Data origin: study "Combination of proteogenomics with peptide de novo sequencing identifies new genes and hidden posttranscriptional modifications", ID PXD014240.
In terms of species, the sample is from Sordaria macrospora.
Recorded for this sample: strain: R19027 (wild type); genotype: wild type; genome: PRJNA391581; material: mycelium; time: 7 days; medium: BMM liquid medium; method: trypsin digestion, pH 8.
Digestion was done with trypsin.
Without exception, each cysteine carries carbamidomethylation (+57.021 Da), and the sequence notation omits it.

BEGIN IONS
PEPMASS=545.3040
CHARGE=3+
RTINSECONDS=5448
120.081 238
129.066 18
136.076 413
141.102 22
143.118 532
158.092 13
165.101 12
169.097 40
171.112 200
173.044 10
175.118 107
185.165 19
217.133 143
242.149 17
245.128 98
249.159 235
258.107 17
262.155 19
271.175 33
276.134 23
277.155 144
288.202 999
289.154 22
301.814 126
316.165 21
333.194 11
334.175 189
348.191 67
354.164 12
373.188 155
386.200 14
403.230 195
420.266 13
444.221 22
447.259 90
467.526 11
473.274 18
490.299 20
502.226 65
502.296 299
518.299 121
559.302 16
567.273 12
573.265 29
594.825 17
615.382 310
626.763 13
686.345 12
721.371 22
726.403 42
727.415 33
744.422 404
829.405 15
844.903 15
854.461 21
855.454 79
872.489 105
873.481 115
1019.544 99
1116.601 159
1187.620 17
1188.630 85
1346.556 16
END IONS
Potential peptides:
1. AVYIAPFQELVDLR - 0.99
Mods: none
Elemental formula: C77H120N18O21
Theoretical neutral mass: 1632.8875 Da
Precursor mass error: +1.6 ppm
Protein: RNA helicase (SMACR_04342, A0A8S9A3V3)
Protein positions: 1429-1442
Taxon: Sordaria macrospora
Precursor neutral mass: 1632.890 Da
Interpreted peaks: y1 = 175.118, y2 = 288.202, y3 = 403.230, y4 = 502.296, y5 = 615.382, y6 = 744.422, y7 = 872.489, y8 = 1019.544, y9 = 1116.601, b2 = 171.112, b3 = 334.175, b4 = 447.259, b5 = 518.299, y1-NH3 = 158.092, y2-NH3 = 271.175, y3-NH3 = 386.200, y7-NH3 = 855.454, b3-H2O = 316.165, a2 = 143.118, a5 = 490.299, internal-AP-CO = 141.102, internal-AP = 169.097, internal-PF-CO = 217.133, internal-PF = 245.128, internal-YI-CO = 249.159, internal-QE = 258.107, internal-FQ = 276.134, internal-YI = 277.155, internal-YIA = 348.191, internal-PFQ = 373.188, internal-APFQ = 444.221, internal-PFQE = 502.226, imm F = 120.081, imm Y = 136.076